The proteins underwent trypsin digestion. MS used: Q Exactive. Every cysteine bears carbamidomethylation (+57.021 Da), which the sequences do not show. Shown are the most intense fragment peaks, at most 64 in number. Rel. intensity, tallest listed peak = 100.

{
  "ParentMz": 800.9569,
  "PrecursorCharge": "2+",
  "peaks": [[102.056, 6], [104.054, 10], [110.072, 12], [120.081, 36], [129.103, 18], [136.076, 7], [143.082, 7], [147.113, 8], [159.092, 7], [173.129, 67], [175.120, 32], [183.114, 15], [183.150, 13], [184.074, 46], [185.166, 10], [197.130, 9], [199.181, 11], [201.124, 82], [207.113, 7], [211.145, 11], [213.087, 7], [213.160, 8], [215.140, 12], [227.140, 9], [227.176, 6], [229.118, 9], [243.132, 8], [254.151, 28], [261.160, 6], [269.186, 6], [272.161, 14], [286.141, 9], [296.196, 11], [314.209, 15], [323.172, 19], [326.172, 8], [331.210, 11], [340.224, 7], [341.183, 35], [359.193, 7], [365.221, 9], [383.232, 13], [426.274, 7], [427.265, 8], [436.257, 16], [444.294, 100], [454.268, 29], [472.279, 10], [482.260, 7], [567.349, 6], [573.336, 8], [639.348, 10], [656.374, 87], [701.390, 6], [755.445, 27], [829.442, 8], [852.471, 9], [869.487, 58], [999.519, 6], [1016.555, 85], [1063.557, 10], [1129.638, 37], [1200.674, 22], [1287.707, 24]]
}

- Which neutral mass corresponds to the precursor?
  Using (m/z − 1.00728) × 2, the mass is 1599.899 Da.

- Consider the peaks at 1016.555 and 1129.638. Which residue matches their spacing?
  It works out to 113.083, which fits leucine or isoleucine (L/I) (residue mass 113.084).

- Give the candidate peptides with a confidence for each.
  - SLLSALFNVPDLGVR, secure

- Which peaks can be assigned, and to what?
  120.08 -> imm. F, 173.13 -> a2, 175.12 -> y1, 183.11 -> b2-H2O, 197.13 -> internal VP, 199.18 -> internal LL-CO, 201.12 -> b2, 213.09 -> internal PD, 227.18 -> internal LL, 229.12 -> internal DL, 254.15 -> internal LSA-H2O, 261.16 -> internal LF, 272.16 -> internal LSA, 286.14 -> internal DLG, 296.20 -> b3-H2O, 314.21 -> b3, 326.17 -> internal PDL, 331.21 -> y3, 383.23 -> b4-H2O, 427.27 -> y4-NH3, 444.29 -> y4, 454.27 -> b5-H2O, 472.28 -> b5, 482.26 -> internal PDLGV, 567.35 -> b6-H2O, 639.35 -> y6-NH3, 656.37 -> y6, 755.45 -> y7, 829.44 -> b8-NH3, 869.49 -> y8, 999.52 -> y9-NH3, 1016.56 -> y9, 1129.64 -> y10, 1200.67 -> y11, 1287.71 -> y12

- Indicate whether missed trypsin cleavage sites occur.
  Missed cleavages: none.